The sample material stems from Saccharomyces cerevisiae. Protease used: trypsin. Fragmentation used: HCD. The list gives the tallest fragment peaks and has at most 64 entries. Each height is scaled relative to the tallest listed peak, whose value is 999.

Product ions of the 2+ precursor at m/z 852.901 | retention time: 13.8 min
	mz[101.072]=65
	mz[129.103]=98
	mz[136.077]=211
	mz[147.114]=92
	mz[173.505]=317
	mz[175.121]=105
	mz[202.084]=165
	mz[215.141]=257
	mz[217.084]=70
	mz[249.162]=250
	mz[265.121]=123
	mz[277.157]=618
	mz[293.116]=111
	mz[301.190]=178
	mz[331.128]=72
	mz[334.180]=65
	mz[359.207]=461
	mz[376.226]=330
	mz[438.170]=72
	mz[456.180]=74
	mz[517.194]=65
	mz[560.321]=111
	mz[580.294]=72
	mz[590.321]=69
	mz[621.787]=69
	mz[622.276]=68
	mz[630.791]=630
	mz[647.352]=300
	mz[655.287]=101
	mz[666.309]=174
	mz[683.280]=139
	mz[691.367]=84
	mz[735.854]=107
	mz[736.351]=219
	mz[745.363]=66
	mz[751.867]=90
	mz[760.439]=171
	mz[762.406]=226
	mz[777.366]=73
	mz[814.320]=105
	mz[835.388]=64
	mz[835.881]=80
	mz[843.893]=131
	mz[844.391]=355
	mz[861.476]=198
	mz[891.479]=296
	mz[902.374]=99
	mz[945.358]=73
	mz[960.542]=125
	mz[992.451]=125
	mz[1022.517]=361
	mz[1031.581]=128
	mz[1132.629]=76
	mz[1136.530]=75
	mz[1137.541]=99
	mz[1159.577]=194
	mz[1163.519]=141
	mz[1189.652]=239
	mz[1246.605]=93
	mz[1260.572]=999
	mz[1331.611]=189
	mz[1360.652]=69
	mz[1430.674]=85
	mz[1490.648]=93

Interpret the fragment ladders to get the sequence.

The neutral mass is 1703.787 Da for the 2+ precursor at m/z 852.901.

Reading the y ions from the C-terminus, with water plus a proton (19.018) as the start:
y1 175.121: +156.103 = R
y(n) 560.321: +385.200 = a gap, left open
y(n) 647.352: +87.031 = S
y(n) 760.439: +113.087 = L/I
y(n) 891.479: +131.040 = M
y(n) 1022.517: +131.038 = M
y(n) 1159.577: +137.060 = H
y(n) 1246.605: +87.028 = S
y(n) 1360.652: +114.047 = N
Intact peptide (MH+) less the final y ion: 344.14 = a gap, left open

b fragments, read from the N-terminus, starting with one proton (1.007):
b2 217.084: +216.077 = a gap, perhaps D + T, or E + S
b(n) 683.280: +466.196 = a gap, left open
b(n) 814.320: +131.040 = M
b(n) 945.358: +131.038 = M

Across the two ladders, b 217.084 to the complement of y 1360.652: 128.07 = Q

Combined: [216.077]QNSHMMLS[385.200]R. These steps give only the mass of each gap. L stands for leucine or isoleucine, which have the same mass.

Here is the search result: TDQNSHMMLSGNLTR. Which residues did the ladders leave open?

216.077: TD, 216.075 by calculation
385.200: GNLT, 385.196 by calculation
Whole peptide: calculated 1703.772 Da, measured 1703.787.

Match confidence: 0.99
Labelled peaks:
mz,ion
175.121,y1
560.321,y5
647.352,y6
760.439,y7
891.479,y8
1022.517,y9
1159.577,y10
580.294,y10^2
1246.605,y11
1360.652,y12
217.084,b2
683.280,b6
814.320,b7
945.358,b8
735.854,y13-18^2
736.351,y13-17^2
655.287,a6
843.893,prec-18^2
844.391,prec-17^2
101.072,imm(Q)